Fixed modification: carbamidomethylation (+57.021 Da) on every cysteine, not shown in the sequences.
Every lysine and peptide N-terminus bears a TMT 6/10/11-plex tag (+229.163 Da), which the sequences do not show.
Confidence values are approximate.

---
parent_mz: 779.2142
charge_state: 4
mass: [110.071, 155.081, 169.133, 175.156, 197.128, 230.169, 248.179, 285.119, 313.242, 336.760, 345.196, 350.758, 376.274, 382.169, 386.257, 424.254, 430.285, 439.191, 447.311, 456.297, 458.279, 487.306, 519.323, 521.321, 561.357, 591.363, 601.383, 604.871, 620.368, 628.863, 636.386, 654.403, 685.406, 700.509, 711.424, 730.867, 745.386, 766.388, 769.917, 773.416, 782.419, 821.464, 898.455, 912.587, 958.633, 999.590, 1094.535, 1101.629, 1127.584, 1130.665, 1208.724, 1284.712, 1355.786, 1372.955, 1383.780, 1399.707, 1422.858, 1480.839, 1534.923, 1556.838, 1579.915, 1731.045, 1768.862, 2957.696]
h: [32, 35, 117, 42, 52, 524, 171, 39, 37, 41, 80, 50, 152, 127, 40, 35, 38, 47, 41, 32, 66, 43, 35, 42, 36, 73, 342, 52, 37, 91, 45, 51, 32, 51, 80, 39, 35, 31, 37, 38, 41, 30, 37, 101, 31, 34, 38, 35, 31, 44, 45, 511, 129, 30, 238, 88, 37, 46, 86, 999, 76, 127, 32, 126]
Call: LKPDEGGEVPVLNVSYKPQK
Conf.: high
Chemical formula: C131[13C]16H241N29[15N]4O39 | Cleavages seen: 14 of 19 | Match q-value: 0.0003 | Protein: ATP-binding cassette sub-family E member 1 (Abce1, P61222) | Protein's organism: Mus musculus | Precursor neutral mass: 3112.828 Da | Residues the ladder does not order: L1-K2, P3-D4, G6-E8, P18-Q19
Annotation:
  230.169 intact tag
  350.758 b2++
  376.274 y1+
  424.254 internal PVLN
  487.306 y2-NH3+
  521.321 b5++
  561.357 y5++
  601.383 y3+
  604.871 y6++
  654.403 y7++
  700.509 b2+
  711.424 y8++
  912.587 b4+
  958.633 y4+
  999.590 y14-H2O++
  1101.629 y16++
  1208.724 y6+
  1284.712 b8+
  1355.786 a9+
  1383.780 b9+
  1480.839 b10+
  1534.923 y9+
  1579.915 b11+
  1731.045 y11+

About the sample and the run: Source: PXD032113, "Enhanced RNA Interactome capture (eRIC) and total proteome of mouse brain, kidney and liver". Source organism: Mus musculus. Conditions of this sample: strain: C57BL/6J; genotype: wild type. Digestion: trypsin. Mass spectrometer: Orbitrap Fusion Lumos.